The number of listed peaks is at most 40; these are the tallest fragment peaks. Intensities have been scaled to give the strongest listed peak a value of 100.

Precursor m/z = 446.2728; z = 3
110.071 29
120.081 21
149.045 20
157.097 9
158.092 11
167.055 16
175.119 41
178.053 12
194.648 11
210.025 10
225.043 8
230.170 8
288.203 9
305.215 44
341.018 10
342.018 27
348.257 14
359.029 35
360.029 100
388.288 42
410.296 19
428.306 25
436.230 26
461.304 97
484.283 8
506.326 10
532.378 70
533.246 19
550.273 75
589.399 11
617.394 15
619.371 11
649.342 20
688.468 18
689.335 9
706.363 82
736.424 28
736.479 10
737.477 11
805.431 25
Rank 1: VK(tmtpro)VGVNGFGR
Estimated probability: 0.99
Modifications: a TMTpro tag on K2; Calculated monoisotopic mass: 1335.7948 Da; Error: +1.4 ppm; Explained intensity: 46%; Cleavages seen: 7 of 9; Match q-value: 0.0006; Residues whose order the peaks leave open: G7-G9
Marked peaks:
120.081	imm(F)
157.097	internal VG
158.092	y1-NH3
175.119	y1
305.215	cleaved tag
436.230	y4
532.378	b2
533.246	y5-NH3
550.273	y5
589.399	internal K(tmtpro)VG
619.371	y9^2+
649.342	y6
688.468	b4
689.335	y7-NH3
706.363	y7
805.431	y8

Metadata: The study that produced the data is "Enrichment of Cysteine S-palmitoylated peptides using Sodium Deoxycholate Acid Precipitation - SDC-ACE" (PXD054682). Species in the dataset: Acyrthosiphon pisum and Mus musculus. The peptides result from digestion with trypsin. Ions fragmented via HCD.